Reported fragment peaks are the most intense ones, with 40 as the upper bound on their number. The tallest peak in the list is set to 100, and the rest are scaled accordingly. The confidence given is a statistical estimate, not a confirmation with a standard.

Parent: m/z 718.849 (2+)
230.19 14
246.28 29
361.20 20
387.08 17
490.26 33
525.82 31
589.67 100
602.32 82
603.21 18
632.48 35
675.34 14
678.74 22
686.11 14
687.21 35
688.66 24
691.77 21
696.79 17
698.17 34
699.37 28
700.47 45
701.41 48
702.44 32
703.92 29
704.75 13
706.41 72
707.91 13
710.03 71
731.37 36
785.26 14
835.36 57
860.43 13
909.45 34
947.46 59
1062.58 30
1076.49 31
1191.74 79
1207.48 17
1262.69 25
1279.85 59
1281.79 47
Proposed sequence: [+229.1629]-MESEEGK[+42.0106]EAR
Confidence: 99%
Runners-up: none close
Theoretical neutral mass: 1435.6816 Da
Organism: Homo sapiens
Neutral mass: 1435.683 Da
Marked peaks: 246.28 -> y2, 602.32 -> y5, 731.37 -> y6, 860.43 -> y7, 947.46 -> y8, 1076.49 -> y9, 361.20 -> b1, 490.26 -> b2, 706.41 -> b4, 835.36 -> b5, 1062.58 -> b7, 1262.69 -> b9, 710.03 -> precursor-H2O++, 603.21 -> y5 13C

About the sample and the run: Material from Homo sapiens was analysed. Cleaved with trypsin. Instrument: Orbitrap Fusion, CID. Low-resolution MS/MS; allow 0.5 m/z on fragment masses.